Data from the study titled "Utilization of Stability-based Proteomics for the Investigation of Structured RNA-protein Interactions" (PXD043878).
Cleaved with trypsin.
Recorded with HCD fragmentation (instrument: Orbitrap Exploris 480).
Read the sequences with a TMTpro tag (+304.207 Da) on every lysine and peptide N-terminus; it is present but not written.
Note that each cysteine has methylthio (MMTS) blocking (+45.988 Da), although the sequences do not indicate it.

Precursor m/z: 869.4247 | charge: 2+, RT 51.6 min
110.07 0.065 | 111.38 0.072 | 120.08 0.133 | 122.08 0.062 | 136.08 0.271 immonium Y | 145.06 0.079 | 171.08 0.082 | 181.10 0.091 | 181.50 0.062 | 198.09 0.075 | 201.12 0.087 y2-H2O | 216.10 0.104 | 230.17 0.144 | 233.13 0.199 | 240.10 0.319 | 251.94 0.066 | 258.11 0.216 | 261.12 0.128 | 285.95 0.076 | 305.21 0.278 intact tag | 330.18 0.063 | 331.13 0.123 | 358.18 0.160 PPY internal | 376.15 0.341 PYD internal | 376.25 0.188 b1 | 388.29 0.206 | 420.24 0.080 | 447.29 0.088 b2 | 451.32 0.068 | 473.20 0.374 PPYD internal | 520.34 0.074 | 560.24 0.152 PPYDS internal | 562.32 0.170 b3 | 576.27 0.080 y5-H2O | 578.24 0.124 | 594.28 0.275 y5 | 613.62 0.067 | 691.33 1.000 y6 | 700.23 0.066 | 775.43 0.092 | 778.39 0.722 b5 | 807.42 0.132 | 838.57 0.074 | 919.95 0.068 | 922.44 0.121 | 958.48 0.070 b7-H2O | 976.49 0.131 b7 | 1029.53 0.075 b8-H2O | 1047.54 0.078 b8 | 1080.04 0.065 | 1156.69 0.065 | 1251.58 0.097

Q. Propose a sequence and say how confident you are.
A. AADTDPTAPPYDSL
Certainty: 99%
Alternatives: -